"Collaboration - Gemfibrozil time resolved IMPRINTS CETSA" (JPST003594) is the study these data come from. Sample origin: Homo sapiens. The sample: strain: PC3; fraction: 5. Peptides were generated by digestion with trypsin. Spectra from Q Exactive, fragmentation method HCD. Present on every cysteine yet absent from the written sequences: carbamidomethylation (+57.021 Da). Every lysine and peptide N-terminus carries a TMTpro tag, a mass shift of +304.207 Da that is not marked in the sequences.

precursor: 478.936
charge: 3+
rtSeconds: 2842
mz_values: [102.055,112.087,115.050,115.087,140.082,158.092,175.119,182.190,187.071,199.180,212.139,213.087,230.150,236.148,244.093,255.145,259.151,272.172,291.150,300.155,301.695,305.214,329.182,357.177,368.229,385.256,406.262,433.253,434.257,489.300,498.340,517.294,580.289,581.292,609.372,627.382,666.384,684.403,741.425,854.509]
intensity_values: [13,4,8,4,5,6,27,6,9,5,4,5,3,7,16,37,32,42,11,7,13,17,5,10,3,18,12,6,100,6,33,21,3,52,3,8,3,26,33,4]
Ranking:
1. EM(+15.99)LGGEIIPR	almost certain, 99%
Modifications: oxidation on M2; Monoisotopic mass: 1433.7873 Da; Share of listed intensity explained: 81%; Bonds covered: 9 of 9; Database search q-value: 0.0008; Organism: Homo sapiens; Precursor neutral mass: 1433.786 Da
Fragment assignments: E immonium 102.055, R-17 immonium 112.087, int. GG 115.050, y1-17 158.092, y1 175.119, int. GE 187.071, int. GGE 244.093, y2-17 255.145, y2 272.172, int. GEI 300.155, cleaved tag 305.214, int. LGGE 357.177, y3-17 368.229, y3 385.256, a1 406.262, b1 434.257, y4 498.340, b2-64 517.294, b2 581.292, y5-18 609.372, y5 627.382, a3 666.384, y6 684.403, y7 741.425, y8 854.509